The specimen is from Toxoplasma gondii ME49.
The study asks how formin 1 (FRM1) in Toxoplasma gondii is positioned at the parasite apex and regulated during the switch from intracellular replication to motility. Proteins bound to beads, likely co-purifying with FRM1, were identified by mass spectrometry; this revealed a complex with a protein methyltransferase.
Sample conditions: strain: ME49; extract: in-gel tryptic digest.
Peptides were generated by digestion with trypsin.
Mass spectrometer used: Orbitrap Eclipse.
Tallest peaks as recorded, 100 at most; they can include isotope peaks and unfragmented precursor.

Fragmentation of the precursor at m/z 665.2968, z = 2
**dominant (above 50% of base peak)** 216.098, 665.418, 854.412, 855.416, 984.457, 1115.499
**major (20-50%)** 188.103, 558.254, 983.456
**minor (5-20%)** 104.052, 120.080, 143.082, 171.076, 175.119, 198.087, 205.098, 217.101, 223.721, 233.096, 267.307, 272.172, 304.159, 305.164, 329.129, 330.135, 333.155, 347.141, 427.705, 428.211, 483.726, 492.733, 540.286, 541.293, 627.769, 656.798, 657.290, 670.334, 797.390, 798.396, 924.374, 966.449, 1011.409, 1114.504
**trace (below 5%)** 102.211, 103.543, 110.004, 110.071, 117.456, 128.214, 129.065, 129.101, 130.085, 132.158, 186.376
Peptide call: NTMEGGAEHVER (almost certain, 99%)
PTMs: none
Molecular formula: C52H84N18O21S
Monoisotopic mass: 1328.5779 Da
Share of listed intensity explained: 35%
Cleavages seen: 7 of 11
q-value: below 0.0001
From protein: Acetyl-coenzyme A synthetase (TGME49_266640, A0A125YT21)
Position in protein: 6-17
Protein's organism: Toxoplasma gondii
Interpreted peaks:
175.119 y1
304.159 y2
540.286 y4
797.390 y7
854.412 y8
427.705 y8^2+
983.456 y9
1114.504 y10
216.098 b2
347.141 b3
483.726 y9-17^2+
198.087 b2-18
329.129 b3-18
188.103 a2
104.052 imm(M)
110.071 imm(H)
217.101 b2 13C
541.293 y4 13C